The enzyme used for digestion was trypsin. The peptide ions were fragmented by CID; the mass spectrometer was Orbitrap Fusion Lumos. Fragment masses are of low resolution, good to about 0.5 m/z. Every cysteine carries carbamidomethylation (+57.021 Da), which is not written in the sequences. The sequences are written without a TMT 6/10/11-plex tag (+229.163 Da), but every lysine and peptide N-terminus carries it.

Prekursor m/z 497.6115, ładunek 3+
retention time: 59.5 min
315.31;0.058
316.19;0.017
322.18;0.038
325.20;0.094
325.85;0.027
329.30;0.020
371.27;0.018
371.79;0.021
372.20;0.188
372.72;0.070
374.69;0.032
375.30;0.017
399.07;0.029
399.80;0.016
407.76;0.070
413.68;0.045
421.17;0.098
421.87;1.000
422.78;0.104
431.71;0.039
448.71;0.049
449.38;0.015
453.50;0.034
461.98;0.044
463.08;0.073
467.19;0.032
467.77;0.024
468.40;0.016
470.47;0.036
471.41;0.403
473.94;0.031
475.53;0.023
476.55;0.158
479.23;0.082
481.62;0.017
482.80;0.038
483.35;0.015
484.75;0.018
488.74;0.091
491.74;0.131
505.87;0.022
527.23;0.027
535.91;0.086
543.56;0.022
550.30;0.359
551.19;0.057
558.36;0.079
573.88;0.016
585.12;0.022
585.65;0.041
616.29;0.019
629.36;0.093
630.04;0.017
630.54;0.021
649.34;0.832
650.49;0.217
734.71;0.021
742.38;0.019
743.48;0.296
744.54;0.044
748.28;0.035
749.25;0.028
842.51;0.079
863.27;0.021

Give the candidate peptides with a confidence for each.
AASVANVVEVM[Oxidation]R (confidence 99%)

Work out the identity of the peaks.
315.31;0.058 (?)
316.19;0.017 (?)
322.18;0.038 (y2)
325.20;0.094 (y5 2+)
325.85;0.027 (?)
329.30;0.020 (?)
371.27;0.018 (?)
371.79;0.021 (?)
372.20;0.188 (b2 or b6 2+)
372.72;0.070 (?)
374.69;0.032 (y6 2+)
375.30;0.017 (?)
399.07;0.029 (?)
399.80;0.016 (?)
407.76;0.070 (?)
413.68;0.045 (?)
421.17;0.098 (y3)
421.87;1.000 (b7 2+)
422.78;0.104 (?)
431.71;0.039 (y7 2+)
448.71;0.049 (?)
449.38;0.015 (?)
453.50;0.034 (?)
461.98;0.044 (?)
463.08;0.073 (?)
467.19;0.032 (?)
467.77;0.024 (?)
468.40;0.016 (?)
470.47;0.036 (?)
471.41;0.403 (b8 2+)
473.94;0.031 (?)
475.53;0.023 (?)
476.55;0.158 (?)
479.23;0.082 (?)
481.62;0.017 (?)
482.80;0.038 (?)
483.35;0.015 (?)
484.75;0.018 (?)
488.74;0.091 (?)
491.74;0.131 (prec-H2O 3+)
505.87;0.022 (?)
527.23;0.027 (?)
535.91;0.086 (b9 2+)
543.56;0.022 (?)
550.30;0.359 (y4)
551.19;0.057 (y4 M+1)
558.36;0.079 (b4)
573.88;0.016 (?)
585.12;0.022 (?)
585.65;0.041 (?)
616.29;0.019 (?)
629.36;0.093 (b5)
630.04;0.017 (?)
630.54;0.021 (?)
649.34;0.832 (y5)
650.49;0.217 (y5 M+1)
734.71;0.021 (?)
742.38;0.019 (?)
743.48;0.296 (b6)
744.54;0.044 (b6 M+1)
748.28;0.035 (?)
749.25;0.028 (?)
842.51;0.079 (b7)
863.27;0.021 (?)

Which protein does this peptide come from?
ATP synthase subunit alpha (atpA, B1X3Y6), residues 203 to 214.